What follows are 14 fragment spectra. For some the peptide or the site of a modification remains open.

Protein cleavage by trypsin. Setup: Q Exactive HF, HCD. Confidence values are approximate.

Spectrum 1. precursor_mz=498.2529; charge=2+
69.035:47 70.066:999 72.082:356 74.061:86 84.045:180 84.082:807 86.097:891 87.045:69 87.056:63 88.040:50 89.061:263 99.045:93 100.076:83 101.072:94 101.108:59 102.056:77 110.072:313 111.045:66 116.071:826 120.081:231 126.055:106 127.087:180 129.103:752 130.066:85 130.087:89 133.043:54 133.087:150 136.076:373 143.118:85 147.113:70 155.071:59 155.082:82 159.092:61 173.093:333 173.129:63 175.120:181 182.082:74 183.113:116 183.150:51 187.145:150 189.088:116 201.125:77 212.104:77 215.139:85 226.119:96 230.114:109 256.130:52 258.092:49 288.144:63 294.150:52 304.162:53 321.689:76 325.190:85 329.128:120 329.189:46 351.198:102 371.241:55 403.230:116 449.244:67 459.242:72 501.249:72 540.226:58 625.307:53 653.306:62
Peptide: C[Carbamidomethyl]PAPNLLGGP
Confidence: near certain
Peak identities: 116.071 = y1 +P, 173.093 = y2 +G, 230.114 = y3 +G, 258.092 = b2 +C[Carbamidomethyl]P, 329.128 = b3 +A, 540.226 = b5 +PN, 653.306 = b6 +L, 155.082 = y2-H2O, 212.104 = y3-H2O, 325.190 = y4-H2O, 133.043 = a1, 70.066 = imm. P, 86.097 = imm. L/I, 87.056 = imm. N

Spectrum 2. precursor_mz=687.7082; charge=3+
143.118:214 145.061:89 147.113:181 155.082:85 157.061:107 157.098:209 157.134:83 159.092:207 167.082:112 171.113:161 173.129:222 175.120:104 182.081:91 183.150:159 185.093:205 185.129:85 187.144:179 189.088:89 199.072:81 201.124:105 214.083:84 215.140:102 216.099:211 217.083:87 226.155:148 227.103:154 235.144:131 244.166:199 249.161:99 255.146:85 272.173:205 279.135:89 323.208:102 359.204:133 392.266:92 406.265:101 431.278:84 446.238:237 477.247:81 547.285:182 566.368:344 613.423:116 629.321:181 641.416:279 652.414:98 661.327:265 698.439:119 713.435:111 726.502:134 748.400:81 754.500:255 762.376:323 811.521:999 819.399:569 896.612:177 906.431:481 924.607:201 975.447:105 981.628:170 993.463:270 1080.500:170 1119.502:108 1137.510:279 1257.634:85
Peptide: IR[Methyl]FPILGLGSSSGTNTSSPR
Confidence: very likely
Peak identities: 175.120 = y1 +R, 272.173 = y2 +P, 359.204 = y3 +S, 446.238 = y4 +S, 547.285 = y5 +T, 661.327 = y6 +N, 762.376 = y7 +T, 819.399 = y8 +G, 906.431 = y9 +S, 993.463 = y10 +S, 1080.500 = y11 +S, 1137.510 = y12 +G, 431.278 = b3 +IR[Methyl]F, 641.416 = b5 +PI, 754.500 = b6 +L, 811.521 = b7 +G, 406.265 = b7^2, 924.607 = b8 +L, 981.628 = b9 +G, 255.146 = y2-NH3, 975.447 = y10-H2O, 1119.502 = y12-H2O, 613.423 = a5, 726.502 = a6, 896.612 = a8, 143.118 = internal-LG-CO, 145.061 = internal-GS, 157.098 = internal-SP-CO, 167.082 = internal-SP-H2O, 171.113 = internal-LG, 185.093 = internal-SP, 189.088 = internal-TS, 216.099 = internal-TN

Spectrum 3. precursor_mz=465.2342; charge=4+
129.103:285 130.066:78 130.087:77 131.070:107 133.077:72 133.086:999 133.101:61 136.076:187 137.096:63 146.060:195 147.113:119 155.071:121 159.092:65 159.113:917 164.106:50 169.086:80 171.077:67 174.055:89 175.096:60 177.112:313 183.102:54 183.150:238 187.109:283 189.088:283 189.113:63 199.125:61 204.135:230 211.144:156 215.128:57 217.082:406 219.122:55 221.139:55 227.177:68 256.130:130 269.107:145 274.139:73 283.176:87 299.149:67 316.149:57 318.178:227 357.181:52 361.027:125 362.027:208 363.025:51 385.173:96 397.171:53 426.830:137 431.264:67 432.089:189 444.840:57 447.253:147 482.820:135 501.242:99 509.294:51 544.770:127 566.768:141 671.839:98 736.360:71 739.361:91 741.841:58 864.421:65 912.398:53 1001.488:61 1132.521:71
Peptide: SVSELPIMHQDW[Trp->Kynurenin]LNGK
Confidence: very likely
Peak identities: 147.113 = y1 +K, 204.135 = y2 +G, 318.178 = y3 +N, 431.264 = y4 +L, 736.360 = y6 +DW[Trp->Kynurenin], 864.421 = y7 +Q, 1001.488 = y8 +H, 501.242 = y8^2, 1132.521 = y9 +M, 566.768 = y9^2, 671.839 = y11^2 +PI, 187.109 = b2 +SV, 274.139 = b3 +S, 129.103 = y1-H2O, 130.087 = y1-NH3, 256.130 = b3-H2O, 385.173 = b4-H2O, 159.113 = a2, 316.149 = internal-VSE, 159.092 = imm. W

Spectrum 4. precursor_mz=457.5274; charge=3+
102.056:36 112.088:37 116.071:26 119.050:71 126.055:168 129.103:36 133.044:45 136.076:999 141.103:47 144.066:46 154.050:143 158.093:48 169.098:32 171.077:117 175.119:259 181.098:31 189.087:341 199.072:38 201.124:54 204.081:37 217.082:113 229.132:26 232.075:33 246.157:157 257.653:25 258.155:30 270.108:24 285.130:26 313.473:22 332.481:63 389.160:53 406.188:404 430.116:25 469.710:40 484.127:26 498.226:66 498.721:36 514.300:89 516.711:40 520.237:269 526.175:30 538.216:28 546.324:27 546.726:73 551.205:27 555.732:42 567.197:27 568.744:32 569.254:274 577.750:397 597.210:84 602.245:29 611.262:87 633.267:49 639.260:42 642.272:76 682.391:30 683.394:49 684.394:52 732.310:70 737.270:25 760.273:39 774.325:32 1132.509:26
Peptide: unidentified

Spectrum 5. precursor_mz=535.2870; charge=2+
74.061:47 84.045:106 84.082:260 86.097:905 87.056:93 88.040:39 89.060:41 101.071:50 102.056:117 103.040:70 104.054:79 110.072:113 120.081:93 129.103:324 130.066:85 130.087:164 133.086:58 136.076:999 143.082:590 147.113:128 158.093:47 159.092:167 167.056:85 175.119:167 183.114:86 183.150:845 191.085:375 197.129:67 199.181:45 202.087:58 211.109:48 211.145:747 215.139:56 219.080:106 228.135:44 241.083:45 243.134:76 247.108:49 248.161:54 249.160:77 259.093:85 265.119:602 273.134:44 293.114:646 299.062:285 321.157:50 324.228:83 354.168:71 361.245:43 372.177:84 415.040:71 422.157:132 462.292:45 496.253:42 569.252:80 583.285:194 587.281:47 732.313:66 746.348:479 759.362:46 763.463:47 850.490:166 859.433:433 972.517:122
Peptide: [Delta:H(2)C(2)]-ALIYSASYR
Confidence: very likely
Peak identities: 175.119 = y1 +R, 496.253 = y4 +ASY, 583.285 = y5 +S, 746.348 = y6 +Y, 859.433 = y7 +I, 972.517 = y8 +L, 211.145 = b2 +[Delta:H(2)C(2)]-AL, 324.228 = b3 +I, 158.093 = y1-NH3, 321.157 = y2-NH3, 183.150 = a2, 86.097 = imm. L/I, 136.076 = imm. Y

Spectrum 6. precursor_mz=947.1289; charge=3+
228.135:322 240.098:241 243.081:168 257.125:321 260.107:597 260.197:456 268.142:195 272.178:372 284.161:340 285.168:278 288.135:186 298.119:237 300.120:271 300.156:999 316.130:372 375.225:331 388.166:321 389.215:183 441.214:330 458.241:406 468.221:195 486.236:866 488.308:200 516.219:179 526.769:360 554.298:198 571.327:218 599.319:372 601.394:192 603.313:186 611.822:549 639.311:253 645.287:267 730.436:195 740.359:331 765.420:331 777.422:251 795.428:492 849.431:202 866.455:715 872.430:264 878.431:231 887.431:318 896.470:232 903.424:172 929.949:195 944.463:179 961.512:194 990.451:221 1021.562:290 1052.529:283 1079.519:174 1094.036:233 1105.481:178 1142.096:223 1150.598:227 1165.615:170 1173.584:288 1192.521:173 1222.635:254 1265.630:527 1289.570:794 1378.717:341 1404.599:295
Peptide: none found

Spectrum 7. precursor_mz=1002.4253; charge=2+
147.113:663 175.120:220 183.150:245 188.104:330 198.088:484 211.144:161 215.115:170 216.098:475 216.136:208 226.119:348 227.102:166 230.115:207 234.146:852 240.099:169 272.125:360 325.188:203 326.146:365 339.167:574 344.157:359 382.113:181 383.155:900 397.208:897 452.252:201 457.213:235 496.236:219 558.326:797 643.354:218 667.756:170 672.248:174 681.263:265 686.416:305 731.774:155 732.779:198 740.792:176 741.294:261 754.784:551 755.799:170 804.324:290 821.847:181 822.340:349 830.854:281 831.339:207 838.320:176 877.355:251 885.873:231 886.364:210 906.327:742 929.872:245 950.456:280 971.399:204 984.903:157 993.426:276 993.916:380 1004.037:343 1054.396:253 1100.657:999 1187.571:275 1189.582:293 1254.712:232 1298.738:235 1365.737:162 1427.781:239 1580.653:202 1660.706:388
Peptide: NTQPIMDTDGSYFVYSK, carrying a potassium ion in place of a proton (+37.956 Da) at an undetermined site
Confidence: toss-up
Peak identities: 147.113 = y1 +K, 234.146 = y2 +S, 397.208 = y3 +Y, 950.456 = y8, 1660.706 = y14, 830.854 = y14^2, 216.098 = b2 +NT, 344.157 = b3 +Q, 1054.396 = b9, 216.136 = y2-H2O, 821.847 = y14-H2O^2, 822.340 = y14-NH3^2, 885.873 = y15-H2O^2, 886.364 = y15-NH3^2, 198.088 = b2-H2O, 326.146 = b3-H2O, 188.104 = a2, 993.426 = parent-H2O^2, 993.916 = parent-NH3^2, 457.213 = internal-PIMD

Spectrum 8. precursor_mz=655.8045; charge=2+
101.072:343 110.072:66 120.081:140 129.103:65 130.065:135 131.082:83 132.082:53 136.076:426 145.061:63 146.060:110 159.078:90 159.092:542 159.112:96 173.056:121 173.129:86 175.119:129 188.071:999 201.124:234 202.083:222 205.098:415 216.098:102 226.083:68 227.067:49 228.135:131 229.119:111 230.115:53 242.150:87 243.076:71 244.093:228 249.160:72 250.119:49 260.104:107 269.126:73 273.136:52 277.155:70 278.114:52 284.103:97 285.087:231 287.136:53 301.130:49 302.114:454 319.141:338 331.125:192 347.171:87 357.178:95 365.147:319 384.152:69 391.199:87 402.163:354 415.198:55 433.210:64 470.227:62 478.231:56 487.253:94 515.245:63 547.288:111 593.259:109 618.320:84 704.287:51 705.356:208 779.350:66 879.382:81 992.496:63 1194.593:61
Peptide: ASQDISNYLNW
Confidence: near certain
Peak identities: 205.098 = y1 +W, 319.141 = y2 +N, 159.078 = b2 +AS, 287.136 = b3 +Q, 402.163 = b4 +D, 515.245 = b5 +I, 879.382 = b8 +SNY, 301.130 = y2-H2O, 302.114 = y2-NH3, 415.198 = y3-NH3, 269.126 = b3-H2O, 384.152 = b4-H2O, 131.082 = a2, 487.253 = a5, 331.125 = internal-SQD, 357.178 = internal-QDI, 365.147 = internal-SNY, 391.199 = internal-NYL, 478.231 = internal-ISNY, 101.072 = imm. Q, 136.076 = imm. Y, 159.092 = imm. W

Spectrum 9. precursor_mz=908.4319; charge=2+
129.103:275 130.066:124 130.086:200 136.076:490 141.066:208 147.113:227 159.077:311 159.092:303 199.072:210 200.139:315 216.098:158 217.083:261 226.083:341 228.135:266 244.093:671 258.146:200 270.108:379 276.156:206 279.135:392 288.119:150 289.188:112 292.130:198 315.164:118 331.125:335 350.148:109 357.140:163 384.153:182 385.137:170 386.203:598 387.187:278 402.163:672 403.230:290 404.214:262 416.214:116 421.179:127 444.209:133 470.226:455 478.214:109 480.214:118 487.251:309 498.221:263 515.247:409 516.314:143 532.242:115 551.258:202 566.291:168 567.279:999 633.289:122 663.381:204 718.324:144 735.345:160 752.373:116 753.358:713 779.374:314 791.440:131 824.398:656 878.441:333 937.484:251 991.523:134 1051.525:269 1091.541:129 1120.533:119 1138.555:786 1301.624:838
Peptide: ASENIYSNLAWYQQ[Deamidated]K
Confidence: near certain
Peak identities: 147.113 = y1 +K, 276.156 = y2 +Q[Deamidated], 404.214 = y3 +Q, 567.279 = y4 +Y, 753.358 = y5 +W, 824.398 = y6 +A, 937.484 = y7 +L, 1051.525 = y8 +N, 1138.555 = y9 +S, 1301.624 = y10 +Y, 159.077 = b2 +AS, 288.119 = b3 +E, 402.163 = b4 +N, 515.247 = b5 +I, 129.103 = y1-H2O, 130.086 = y1-NH3, 258.146 = y2-H2O, 386.203 = y3-H2O, 387.187 = y3-NH3, 141.066 = b2-H2O, 270.108 = b3-H2O, 384.153 = b4-H2O, 385.137 = b4-NH3, 498.221 = b5-NH3, 487.251 = a5, 199.072 = internal-SE-H2O, 200.139 = internal-NI-CO, 216.098 = internal-EN-CO, 217.083 = internal-SE, 226.083 = internal-EN-H2O, 228.135 = internal-NI, 244.093 = internal-EN, 292.130 = internal-YQ, 315.164 = internal-SNL, 331.125 = internal-SEN, 350.148 = internal-WY, 444.209 = internal-SENI, 136.076 = imm. Y, 159.092 = imm. W

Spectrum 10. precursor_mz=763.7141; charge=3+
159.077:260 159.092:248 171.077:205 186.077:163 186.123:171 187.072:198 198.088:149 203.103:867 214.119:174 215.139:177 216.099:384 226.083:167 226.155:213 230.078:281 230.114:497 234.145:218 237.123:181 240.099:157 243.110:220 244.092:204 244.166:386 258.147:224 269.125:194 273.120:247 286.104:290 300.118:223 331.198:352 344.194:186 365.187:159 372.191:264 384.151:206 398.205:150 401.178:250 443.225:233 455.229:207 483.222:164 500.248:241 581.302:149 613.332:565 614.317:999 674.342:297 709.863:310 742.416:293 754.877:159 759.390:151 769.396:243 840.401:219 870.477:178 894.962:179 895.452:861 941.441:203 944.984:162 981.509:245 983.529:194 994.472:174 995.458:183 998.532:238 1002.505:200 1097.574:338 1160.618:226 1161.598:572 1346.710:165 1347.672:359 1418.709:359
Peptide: ASQNVGTNVAWYQQKPGQ[Deamidated]SPK
Confidence: very likely
Close rivals: ASQNVGTNVAWYQQ[Deamidated]KPGQSPK - long shot
The peaks do not settle the modification site.
Peak identities (first sequence): 244.166 = y2 +PK, 331.198 = y3 +S, 614.317 = y6 +PGQ[Deamidated], 742.416 = y7 +K, 870.477 = y8 +Q, 998.532 = y9 +Q, 1161.598 = y10 +Y, 581.302 = y10^2, 1347.672 = y11 +W, 674.342 = y11^2, 1418.709 = y12 +A, 709.863 = y12^2, 759.390 = y13^2 +V, 895.452 = y16^2 +GTN, 944.984 = y17^2 +V, 159.077 = b2 +AS, 401.178 = b4 +QN, 500.248 = b5 +V, 226.155 = y2-H2O, 981.509 = y9-NH3, 269.125 = b3-H2O, 384.151 = b4-NH3, 483.222 = b5-NH3, 186.123 = internal-NV-CO, 187.072 = internal-GQ[Deamidated], 198.088 = internal-SQ-H2O, 214.119 = internal-NV, 216.099 = internal-SQ, 243.110 = internal-QN, 258.147 = internal-VGT, 273.120 = internal-GTN, 372.191 = internal-NVGT, 159.092 = imm. W

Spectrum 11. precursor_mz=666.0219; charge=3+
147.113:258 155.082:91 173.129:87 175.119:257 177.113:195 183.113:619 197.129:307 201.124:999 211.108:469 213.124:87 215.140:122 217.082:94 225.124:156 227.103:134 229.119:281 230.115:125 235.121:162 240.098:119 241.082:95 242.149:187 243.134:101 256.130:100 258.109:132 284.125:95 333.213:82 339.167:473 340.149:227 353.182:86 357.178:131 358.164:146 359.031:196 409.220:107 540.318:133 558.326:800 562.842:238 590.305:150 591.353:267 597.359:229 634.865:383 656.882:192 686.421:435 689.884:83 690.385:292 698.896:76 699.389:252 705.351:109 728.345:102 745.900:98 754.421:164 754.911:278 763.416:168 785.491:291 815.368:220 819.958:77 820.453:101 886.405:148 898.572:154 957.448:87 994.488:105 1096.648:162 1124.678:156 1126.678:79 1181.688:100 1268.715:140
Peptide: EVQ[Deamidated]LQ[Deamidated]QSGPELVKPGASVK
Confidence: toss-up
Close rivals: EVQ[Deamidated]LQQ[Deamidated]SGPELVKPGASVK - long shot; EVQLQ[Deamidated]Q[Deamidated]SGPELVKPGASVK - long shot; EVQLQQ[Deamidated]SGPELVKPGASVK as its M+1 isotope - long shot
Peak identities (first sequence): 147.113 = y1 +K, 333.213 = y3 +SV, 558.326 = y6 +PGA, 686.421 = y7 +K, 785.491 = y8 +V, 898.572 = y9 +L, 1124.678 = y11 +PE, 562.842 = y11^2, 1181.688 = y12 +G, 591.353 = y12^2, 1268.715 = y13 +S, 634.865 = y13^2, 698.896 = y14^2 +Q, 763.416 = y15^2 +Q[Deamidated], 819.958 = y16^2 +L, 229.119 = b2 +EV, 358.164 = b3 +Q[Deamidated], 728.345 = b6 +LQ[Deamidated]Q, 815.368 = b7 +S, 540.318 = y6-H2O, 689.884 = y14-H2O^2, 690.385 = y14-NH3^2, 754.421 = y15-H2O^2, 754.911 = y15-NH3^2, 211.108 = b2-H2O, 340.149 = b3-H2O, 201.124 = a2, 155.082 = internal-GP, 215.140 = internal-Q[Deamidated]L-CO, 227.103 = internal-PE, 230.115 = internal-Q[Deamidated]Q-CO, 243.134 = internal-Q[Deamidated]L, 258.109 = internal-Q[Deamidated]Q, 284.125 = internal-GPE

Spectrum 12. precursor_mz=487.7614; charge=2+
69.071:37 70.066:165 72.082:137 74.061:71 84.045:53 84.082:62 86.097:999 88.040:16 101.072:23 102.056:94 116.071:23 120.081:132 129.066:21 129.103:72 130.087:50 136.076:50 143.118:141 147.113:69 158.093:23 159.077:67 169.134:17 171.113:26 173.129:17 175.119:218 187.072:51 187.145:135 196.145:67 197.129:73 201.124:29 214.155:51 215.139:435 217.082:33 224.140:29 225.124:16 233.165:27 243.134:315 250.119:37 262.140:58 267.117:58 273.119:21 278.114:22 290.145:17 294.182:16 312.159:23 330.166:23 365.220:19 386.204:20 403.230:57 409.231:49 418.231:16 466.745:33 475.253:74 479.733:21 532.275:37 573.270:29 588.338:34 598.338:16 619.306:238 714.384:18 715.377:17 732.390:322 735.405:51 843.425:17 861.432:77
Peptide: ELISELDR
Confidence: very likely
Peak identities: 175.119 = y1 +R, 290.145 = y2 +D, 403.230 = y3 +L, 532.275 = y4 +E, 619.306 = y5 +S, 732.390 = y6 +I, 243.134 = b2 +EL, 158.093 = y1-NH3, 273.119 = y2-NH3, 386.204 = y3-NH3, 714.384 = y6-H2O, 225.124 = b2-H2O, 102.056 = a1, 215.139 = a2, 173.129 = internal-IS-CO, 201.124 = internal-IS, 217.082 = internal-SE, 330.166 = internal-ISE, 84.045 = imm. E-H2O, 86.097 = imm. L/I, 88.040 = imm. D

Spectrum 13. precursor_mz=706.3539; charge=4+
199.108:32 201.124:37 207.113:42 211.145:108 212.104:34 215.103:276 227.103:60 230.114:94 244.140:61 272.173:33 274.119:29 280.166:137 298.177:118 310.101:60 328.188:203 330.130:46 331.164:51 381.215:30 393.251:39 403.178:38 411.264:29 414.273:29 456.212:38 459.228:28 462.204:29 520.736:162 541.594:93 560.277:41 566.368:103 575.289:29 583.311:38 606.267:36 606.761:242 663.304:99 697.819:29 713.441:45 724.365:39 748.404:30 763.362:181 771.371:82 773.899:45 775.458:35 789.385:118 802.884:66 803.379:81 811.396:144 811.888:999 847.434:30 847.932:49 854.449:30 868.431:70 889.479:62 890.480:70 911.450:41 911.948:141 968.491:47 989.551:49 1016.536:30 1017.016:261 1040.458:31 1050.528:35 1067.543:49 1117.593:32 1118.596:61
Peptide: DIVMTQTAPSALVTPGESVSISC[Carbamidomethyl]RSSK as its M+1 isotope
Confidence: toss-up
Peak identities: 1017.016 = y20^2, 1067.543 = y21^2 +T, 328.188 = b3 +DIV, 459.228 = b4 +M, 560.277 = b5 +T, 789.385 = b7 +QT, 771.371 = b7-H2O, 201.124 = a2

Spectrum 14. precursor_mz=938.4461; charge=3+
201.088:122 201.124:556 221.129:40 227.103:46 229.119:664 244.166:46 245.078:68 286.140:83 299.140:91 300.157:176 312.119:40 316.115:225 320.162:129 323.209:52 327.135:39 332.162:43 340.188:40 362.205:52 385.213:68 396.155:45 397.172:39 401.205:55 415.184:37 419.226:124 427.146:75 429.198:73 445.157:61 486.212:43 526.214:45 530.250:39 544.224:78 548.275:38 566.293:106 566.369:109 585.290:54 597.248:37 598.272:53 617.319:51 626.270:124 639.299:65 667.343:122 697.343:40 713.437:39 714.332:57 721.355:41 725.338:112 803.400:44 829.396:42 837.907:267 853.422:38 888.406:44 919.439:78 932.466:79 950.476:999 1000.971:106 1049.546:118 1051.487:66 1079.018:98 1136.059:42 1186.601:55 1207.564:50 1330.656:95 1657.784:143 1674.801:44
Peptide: VEAEDLGIYFC[Carbamidomethyl]SQTTHVPPTFGGGTK as its M+2 isotope
Confidence: very likely
Peak identities: 362.205 = y4, 419.226 = y5 +G, 566.293 = y6 +F, 667.343 = y7 +T, 1674.801 = y16, 837.907 = y16^2, 229.119 = b2 +VE, 300.157 = b3 +A, 429.198 = b4 +E, 544.224 = b5 +D, 714.332 = b7 +LG, 1657.784 = y16-NH3, 829.396 = y16-NH3^2, 526.214 = b5-H2O, 639.299 = b6-H2O, 201.124 = a2, 401.205 = a4, 286.140 = internal-DLG, 316.115 = internal-AED, 415.184 = internal-EDLG, 445.157 = internal-EAED